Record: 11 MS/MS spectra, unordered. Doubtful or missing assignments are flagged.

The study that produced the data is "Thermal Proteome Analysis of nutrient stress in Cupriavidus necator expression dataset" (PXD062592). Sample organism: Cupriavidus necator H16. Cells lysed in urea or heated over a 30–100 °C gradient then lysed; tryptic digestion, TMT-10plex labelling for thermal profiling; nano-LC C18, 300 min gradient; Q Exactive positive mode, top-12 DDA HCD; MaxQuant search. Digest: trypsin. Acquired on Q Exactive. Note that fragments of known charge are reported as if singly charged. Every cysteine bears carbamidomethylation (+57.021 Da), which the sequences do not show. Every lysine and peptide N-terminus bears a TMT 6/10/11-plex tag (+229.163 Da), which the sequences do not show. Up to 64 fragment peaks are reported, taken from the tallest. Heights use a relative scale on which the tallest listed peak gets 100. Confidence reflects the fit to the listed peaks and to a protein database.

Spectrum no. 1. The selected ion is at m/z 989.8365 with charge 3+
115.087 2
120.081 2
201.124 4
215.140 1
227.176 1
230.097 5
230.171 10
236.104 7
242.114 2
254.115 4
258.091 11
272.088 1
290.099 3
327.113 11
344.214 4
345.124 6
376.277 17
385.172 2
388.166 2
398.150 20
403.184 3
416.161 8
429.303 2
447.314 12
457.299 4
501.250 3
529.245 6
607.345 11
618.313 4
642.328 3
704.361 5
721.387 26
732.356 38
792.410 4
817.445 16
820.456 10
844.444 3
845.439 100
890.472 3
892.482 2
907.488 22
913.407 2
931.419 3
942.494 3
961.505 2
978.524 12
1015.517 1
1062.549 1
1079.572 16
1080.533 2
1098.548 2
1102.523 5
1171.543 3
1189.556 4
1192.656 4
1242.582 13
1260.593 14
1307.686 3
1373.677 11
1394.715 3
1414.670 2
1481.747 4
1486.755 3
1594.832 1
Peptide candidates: none found

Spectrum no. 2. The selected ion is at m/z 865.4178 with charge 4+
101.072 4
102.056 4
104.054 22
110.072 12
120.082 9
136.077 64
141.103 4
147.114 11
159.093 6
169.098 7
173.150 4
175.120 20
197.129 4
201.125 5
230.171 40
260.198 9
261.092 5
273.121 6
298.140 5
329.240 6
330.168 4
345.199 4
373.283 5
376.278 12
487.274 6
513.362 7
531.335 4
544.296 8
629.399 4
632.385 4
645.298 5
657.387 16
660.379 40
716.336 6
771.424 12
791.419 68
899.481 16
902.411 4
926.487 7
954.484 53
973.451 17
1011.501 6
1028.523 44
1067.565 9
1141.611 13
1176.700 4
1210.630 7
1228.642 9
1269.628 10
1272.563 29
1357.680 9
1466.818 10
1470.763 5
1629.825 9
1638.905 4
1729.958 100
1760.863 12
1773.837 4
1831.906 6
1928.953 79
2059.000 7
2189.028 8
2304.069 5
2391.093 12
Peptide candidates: no peptide assigned

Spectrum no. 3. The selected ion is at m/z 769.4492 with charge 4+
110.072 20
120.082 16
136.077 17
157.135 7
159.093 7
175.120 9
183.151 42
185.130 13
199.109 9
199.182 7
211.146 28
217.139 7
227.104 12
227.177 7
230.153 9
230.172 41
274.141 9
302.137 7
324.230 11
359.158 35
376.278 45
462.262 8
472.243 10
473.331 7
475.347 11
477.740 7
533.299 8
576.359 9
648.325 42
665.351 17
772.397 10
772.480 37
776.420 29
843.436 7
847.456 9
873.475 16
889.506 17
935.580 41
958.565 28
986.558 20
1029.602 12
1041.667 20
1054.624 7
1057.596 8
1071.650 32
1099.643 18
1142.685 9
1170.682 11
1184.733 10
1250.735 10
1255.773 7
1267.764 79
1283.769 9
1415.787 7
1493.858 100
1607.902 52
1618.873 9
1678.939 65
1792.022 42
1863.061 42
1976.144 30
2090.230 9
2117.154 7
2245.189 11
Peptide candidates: unknown

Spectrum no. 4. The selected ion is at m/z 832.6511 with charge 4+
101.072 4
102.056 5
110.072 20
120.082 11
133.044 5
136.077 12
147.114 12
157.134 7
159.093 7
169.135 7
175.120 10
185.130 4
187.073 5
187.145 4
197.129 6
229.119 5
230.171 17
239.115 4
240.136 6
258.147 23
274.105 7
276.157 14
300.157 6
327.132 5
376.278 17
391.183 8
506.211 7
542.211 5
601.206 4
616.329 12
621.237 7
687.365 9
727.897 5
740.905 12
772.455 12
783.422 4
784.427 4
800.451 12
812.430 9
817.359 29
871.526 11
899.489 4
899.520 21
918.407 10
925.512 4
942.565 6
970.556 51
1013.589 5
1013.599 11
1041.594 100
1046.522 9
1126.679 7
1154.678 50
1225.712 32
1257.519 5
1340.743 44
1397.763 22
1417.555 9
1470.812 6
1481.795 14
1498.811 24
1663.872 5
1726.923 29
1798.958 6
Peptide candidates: no reliable match

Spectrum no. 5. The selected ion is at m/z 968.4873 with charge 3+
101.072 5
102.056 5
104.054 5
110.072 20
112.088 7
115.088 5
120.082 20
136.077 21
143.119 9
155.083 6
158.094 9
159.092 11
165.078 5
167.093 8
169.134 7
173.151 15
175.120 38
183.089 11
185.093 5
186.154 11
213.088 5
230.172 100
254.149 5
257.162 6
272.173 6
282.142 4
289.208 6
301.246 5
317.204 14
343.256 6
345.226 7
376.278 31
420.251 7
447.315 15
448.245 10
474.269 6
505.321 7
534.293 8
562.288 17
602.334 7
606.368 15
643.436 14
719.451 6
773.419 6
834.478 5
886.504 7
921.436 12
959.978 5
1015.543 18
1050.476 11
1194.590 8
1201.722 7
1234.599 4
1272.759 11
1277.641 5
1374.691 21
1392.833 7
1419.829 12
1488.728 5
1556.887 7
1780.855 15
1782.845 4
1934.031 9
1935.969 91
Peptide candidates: unidentified

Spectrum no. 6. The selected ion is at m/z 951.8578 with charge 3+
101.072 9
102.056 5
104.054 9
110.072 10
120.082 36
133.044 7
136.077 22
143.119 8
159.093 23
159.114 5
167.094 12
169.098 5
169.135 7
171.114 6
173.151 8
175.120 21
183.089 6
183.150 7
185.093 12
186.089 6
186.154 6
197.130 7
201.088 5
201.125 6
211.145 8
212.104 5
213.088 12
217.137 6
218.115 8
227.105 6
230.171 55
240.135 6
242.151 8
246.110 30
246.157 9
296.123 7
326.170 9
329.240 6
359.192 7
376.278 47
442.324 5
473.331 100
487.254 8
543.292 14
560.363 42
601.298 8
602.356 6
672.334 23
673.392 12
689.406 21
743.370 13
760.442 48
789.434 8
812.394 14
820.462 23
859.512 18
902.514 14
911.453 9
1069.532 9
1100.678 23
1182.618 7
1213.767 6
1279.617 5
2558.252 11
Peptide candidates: not identified

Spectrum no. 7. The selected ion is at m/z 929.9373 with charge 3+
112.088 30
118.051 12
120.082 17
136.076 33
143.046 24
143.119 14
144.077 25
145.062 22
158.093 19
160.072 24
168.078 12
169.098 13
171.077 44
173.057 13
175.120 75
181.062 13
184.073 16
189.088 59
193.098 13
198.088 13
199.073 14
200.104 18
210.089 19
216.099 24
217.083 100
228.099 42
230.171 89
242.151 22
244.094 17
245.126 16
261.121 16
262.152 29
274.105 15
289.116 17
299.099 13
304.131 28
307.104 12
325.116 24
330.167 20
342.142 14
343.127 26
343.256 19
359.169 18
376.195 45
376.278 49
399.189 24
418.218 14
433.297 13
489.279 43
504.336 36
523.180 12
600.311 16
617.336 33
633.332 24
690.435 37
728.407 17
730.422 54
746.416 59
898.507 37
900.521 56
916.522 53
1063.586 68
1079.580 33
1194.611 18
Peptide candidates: {"STTQVNAVAKKKPAAK": 0.35, "PAKRAAKPKPAHLEK": 0.20, "none of these": 0.45}
Fragment assignments (best match):
112.088 30 none
118.051 12 none
120.082 17 none
136.076 33 none
143.046 24 none
143.119 14 none
144.077 25 none
145.062 22 none
158.093 19 none
160.072 24 none
168.078 12 none
169.098 13 none
171.077 44 none
173.057 13 none
175.120 75 none
181.062 13 none
184.073 16 none
189.088 59 none
193.098 13 none
198.088 13 none
199.073 14 none
200.104 18 none
210.089 19 none
216.099 24 none
217.083 100 none
228.099 42 none
230.171 89 whole tag
242.151 22 none
244.094 17 none
245.126 16 none
261.121 16 none
262.152 29 none
274.105 15 none
289.116 17 none
299.099 13 none
304.131 28 none
307.104 12 none
325.116 24 none
330.167 20 none
342.142 14 none
343.127 26 none
343.256 19 none
359.169 18 none
376.195 45 none
376.278 49 y1
399.189 24 none
418.218 14 none
433.297 13 none
489.279 43 none
504.336 36 none
523.180 12 none
600.311 16 none
617.336 33 none
633.332 24 none
690.435 37 none
728.407 17 b5-H2O
730.422 54 none
746.416 59 b5
898.507 37 none
900.521 56 none
916.522 53 none
1063.586 68 none
1079.580 33 none
1194.611 18 none

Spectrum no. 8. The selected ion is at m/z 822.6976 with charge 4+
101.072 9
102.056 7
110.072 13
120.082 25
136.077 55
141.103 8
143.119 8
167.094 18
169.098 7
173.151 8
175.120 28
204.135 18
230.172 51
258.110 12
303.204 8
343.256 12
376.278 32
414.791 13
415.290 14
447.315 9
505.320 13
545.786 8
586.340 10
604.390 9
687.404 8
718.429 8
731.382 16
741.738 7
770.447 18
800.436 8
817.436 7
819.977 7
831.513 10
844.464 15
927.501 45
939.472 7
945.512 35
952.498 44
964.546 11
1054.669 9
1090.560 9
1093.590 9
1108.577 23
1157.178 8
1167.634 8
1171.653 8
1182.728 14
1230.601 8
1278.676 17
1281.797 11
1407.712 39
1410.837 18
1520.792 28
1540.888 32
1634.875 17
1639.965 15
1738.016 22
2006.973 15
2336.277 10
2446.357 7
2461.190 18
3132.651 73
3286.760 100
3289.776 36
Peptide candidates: none found

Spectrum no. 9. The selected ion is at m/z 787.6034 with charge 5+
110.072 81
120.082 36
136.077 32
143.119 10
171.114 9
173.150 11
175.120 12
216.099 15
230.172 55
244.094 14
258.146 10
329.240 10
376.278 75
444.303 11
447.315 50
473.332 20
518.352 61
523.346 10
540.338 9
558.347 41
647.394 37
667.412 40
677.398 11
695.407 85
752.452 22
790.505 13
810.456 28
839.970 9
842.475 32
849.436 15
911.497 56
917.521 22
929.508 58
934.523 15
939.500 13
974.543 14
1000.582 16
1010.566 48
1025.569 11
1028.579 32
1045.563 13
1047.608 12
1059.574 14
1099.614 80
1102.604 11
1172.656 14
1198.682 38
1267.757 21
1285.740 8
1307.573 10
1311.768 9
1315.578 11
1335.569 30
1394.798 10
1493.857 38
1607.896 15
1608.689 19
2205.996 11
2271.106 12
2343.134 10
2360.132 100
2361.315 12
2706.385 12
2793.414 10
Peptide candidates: {"VAGTHFSVAVLTNLTQDHLDYHGSMAEYEAAK": 0.99}
Fragment assignments:
110.072 81 H immonium
120.082 36 F immonium
136.077 32 Y immonium
143.119 10 internal-VA-CO
171.114 9 internal-VA
173.150 11 none
175.120 12 none
216.099 15 internal-TN
230.172 55 whole tag
244.094 14 internal-QD
258.146 10 internal-SVA
329.240 10 b1
376.278 75 y1
444.303 11 none
447.315 50 y2
473.332 20 none
518.352 61 y3
523.346 10 none
540.338 9 b4-H2O
558.347 41 b4
647.394 37 y4
667.412 40 a5
677.398 11 b5-H2O
695.407 85 b5
752.452 22 none
790.505 13 none
810.456 28 y5
839.970 9 none
842.475 32 b6
849.436 15 none
911.497 56 b7-H2O
917.521 22 none
929.508 58 b7
934.523 15 none
939.500 13 y6
974.543 14 none
1000.582 16 a8
1010.566 48 b8-H2O
1025.569 11 none
1028.579 32 b8
1045.563 13 none
1047.608 12 none
1059.574 14 none
1099.614 80 b9
1102.604 11 none
1172.656 14 none
1198.682 38 b10
1267.757 21 none
1285.740 8 none
1307.573 10 none
1311.768 9 b11
1315.578 11 none
1335.569 30 none
1394.798 10 b12-H2O
1493.857 38 none
1607.896 15 none
1608.689 19 none
2205.996 11 none
2271.106 12 none
2343.134 10 none
2360.132 100 none
2361.315 12 none
2706.385 12 b23
2793.414 10 b24

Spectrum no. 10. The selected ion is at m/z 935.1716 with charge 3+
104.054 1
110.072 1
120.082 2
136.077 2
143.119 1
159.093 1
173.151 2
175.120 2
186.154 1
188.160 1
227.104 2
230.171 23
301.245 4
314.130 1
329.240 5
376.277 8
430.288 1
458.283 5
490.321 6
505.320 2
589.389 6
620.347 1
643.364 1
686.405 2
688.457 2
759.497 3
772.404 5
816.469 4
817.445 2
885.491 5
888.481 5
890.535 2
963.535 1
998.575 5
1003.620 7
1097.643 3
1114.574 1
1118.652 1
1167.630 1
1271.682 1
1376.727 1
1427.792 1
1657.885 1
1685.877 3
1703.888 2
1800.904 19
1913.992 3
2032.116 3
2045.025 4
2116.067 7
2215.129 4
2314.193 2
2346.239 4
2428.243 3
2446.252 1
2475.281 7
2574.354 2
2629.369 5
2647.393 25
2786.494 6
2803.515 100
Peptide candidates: not identified

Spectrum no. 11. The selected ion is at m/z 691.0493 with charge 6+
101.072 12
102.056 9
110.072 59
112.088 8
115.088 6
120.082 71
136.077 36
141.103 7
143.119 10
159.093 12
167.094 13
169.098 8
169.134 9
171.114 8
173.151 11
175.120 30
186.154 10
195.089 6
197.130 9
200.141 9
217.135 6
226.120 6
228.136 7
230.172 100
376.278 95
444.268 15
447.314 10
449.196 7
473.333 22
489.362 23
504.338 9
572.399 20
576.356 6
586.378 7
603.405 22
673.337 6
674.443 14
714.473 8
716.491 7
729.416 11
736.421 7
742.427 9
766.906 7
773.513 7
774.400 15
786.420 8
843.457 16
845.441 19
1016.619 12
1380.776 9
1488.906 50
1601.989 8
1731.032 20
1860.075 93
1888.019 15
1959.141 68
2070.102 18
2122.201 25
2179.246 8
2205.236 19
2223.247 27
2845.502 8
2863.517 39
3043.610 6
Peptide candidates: {"SKGVADKDIEEVYTPFGHSDYQTIVANIK": 0.99}
Fragment assignments:
101.072 12 Q immonium
102.056 9 E immonium
110.072 59 H immonium
112.088 8 none
115.088 6 none
120.082 71 F immonium
136.077 36 Y immonium
141.103 7 none
143.119 10 internal-VA-CO
159.093 12 none
167.094 13 internal-GH-CO
169.098 8 none
169.134 9 none
171.114 8 internal-VA
173.151 11 none
175.120 30 none
186.154 10 none
195.089 6 internal-GH
197.130 9 none
200.141 9 internal-NI-CO
217.135 6 none
226.120 6 none
228.136 7 internal-NI
230.172 100 whole tag
376.278 95 y1
444.268 15 none
447.314 10 none
449.196 7 none
473.333 22 none
489.362 23 y2
504.338 9 none
572.399 20 none
576.356 6 none
586.378 7 y3-NH3
603.405 22 y3
673.337 6 none
674.443 14 y4
714.473 8 none
716.491 7 none
729.416 11 none
736.421 7 none
742.427 9 none
766.906 7 none
773.513 7 y5
774.400 15 none
786.420 8 none
843.457 16 none
845.441 19 none
1016.619 12 b6
1380.776 9 none
1488.906 50 b8
1601.989 8 b9
1731.032 20 b10
1860.075 93 b11
1888.019 15 none
1959.141 68 b12
2070.102 18 none
2122.201 25 b13
2179.246 8 none
2205.236 19 b14-H2O
2223.247 27 b14
2845.502 8 b20-H2O
2863.517 39 b20
3043.610 6 none